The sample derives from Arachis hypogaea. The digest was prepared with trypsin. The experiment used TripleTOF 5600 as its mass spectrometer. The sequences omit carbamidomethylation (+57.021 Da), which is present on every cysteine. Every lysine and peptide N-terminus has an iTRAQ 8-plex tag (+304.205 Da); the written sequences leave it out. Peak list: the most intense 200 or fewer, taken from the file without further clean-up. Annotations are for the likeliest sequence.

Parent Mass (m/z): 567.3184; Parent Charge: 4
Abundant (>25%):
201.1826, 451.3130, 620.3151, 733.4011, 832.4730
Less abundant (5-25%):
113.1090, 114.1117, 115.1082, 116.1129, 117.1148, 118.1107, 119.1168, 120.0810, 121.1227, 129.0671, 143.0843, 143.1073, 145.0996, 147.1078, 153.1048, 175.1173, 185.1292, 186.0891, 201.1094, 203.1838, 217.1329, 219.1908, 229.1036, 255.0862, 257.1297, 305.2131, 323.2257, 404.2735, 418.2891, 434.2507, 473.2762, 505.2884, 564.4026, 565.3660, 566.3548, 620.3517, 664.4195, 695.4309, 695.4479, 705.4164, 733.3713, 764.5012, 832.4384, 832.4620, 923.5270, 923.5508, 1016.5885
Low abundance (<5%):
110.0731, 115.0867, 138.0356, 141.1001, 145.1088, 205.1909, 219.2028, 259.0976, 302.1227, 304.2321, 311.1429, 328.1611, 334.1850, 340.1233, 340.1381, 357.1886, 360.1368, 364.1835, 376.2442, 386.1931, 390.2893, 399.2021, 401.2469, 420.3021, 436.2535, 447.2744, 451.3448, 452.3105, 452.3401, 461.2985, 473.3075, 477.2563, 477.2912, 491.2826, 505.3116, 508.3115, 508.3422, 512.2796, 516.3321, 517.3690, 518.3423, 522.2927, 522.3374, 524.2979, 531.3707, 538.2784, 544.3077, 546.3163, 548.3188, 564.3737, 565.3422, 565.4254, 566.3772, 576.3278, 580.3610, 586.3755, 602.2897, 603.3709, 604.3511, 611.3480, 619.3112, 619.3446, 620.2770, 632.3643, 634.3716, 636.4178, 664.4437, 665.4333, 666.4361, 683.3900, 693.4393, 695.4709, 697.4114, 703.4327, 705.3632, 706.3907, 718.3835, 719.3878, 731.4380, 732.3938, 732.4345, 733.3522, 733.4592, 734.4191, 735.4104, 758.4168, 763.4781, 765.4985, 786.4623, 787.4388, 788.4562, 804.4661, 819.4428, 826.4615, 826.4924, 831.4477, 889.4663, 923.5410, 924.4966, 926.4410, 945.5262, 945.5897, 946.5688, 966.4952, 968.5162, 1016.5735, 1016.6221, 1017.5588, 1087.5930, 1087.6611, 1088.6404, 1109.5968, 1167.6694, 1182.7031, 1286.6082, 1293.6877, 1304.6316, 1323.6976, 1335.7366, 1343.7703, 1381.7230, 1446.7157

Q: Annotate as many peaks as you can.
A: 113.1090: reporter ion | 114.1117: reporter ion | 115.1082: reporter ion | 116.1129: reporter ion | 117.1148: reporter ion | 118.1107: reporter ion | 119.1168: reporter ion | 121.1227: reporter ion | 305.2131: intact tag | 328.1611: int. AAGQ | 360.1368: int. PMM | 434.2507: b(1) | 451.3130: y(1) | 477.2912: a(2) | 505.2884: b(2) | 564.4026: y(2) | 620.3151: b(3) | 695.4479: y(3) | 733.4011: b(4) | 826.4924: y(4) | 832.4730: b(5) | 923.5270: y(5) | 1016.5885: b(7)

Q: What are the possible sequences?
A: EADIVIAAAGQPMMIK 99%

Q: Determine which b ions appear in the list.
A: b1, b2, b3, b4, b5 and b7.

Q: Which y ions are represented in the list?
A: y1, y2, y3, y4 and y5.